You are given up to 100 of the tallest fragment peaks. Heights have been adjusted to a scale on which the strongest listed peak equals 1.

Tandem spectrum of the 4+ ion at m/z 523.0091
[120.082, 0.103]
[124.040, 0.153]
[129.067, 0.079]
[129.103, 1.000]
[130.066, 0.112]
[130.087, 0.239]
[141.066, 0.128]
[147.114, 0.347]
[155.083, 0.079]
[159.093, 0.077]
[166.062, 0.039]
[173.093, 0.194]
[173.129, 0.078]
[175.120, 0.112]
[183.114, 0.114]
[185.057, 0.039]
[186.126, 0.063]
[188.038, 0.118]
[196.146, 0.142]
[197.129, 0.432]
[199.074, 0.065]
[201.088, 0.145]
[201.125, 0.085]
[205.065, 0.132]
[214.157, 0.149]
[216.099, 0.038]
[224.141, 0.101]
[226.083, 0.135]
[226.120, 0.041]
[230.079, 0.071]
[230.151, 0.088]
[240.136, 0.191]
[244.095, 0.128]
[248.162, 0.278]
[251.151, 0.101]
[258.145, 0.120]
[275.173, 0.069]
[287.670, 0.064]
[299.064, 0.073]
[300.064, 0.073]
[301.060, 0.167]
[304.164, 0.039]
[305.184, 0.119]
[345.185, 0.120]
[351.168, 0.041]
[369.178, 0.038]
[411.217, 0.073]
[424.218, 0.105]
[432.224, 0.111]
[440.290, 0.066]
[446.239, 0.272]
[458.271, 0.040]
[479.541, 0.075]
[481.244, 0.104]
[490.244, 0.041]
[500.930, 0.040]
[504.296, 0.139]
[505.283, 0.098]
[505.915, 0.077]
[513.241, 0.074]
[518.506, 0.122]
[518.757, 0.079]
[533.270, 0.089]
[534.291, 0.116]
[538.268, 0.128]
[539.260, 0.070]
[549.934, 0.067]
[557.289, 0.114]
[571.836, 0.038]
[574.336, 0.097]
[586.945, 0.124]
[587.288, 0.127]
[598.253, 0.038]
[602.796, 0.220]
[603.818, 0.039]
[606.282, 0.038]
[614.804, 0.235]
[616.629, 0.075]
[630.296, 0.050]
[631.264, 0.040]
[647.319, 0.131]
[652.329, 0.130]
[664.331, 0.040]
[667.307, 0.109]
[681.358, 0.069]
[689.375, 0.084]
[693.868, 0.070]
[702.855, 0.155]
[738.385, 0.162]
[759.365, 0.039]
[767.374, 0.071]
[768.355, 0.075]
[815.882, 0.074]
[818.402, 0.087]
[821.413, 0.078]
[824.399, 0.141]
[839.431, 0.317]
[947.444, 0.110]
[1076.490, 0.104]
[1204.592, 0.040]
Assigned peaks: 147.114 [y1 +K]; 275.173 [y2 +Q]; 446.239 [y4 +GN]; 574.336 [y5 +K]; 287.670 [y5^2+]; 345.185 [y6^2+ +D]; 818.402 [y7 +E]; 947.444 [y8 +E]; 1076.490 [y9 +E]; 1204.592 [y10 +K]; 602.796 [y10^2+]; 652.329 [y11^2+ +V]; 702.855 [y12^2+ +T]; 767.374 [y13^2+ +E]; 824.399 [y14^2+ +N]; 549.934 [y14^3+]; 616.629 [y16^3+ +AE]; 129.103 [y1-H2O]; 130.087 [y1-NH3]; 258.145 [y2-NH3]; 815.882 [y14-NH3^2+]; 224.141 [b2-H2O]; 424.218 [b4-H2O]; 538.268 [b5-H2O]; 667.307 [b6-H2O]; 768.355 [b7-H2O]; 214.157 [a2]; 518.506 [prec-H2O^4+]; 518.757 [prec-NH3^4+]
Candidate sequences:
1. QLAENETVKEEEDKGNQK (99%)
Formula: C85H141N25O36
Backbone bonds with an ion: 14 of 17
From protein: At5g12410 (At5g12410, Q94CK1)
Measured neutral mass: 2088.007 Da
Residues whose order the peaks leave open: Q1-L2, A3-E4, G15-N16

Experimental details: The biological material was derived from Arabidopsis thaliana. Sample details: strain: Col-0; genotype: wild type; material: seedlings (cotyledons); treatment: lincomycin; time: 6 days after sowing; extract: soluble protein fraction. Protein digestion was performed with trypsin. Spectra were acquired on Q Exactive.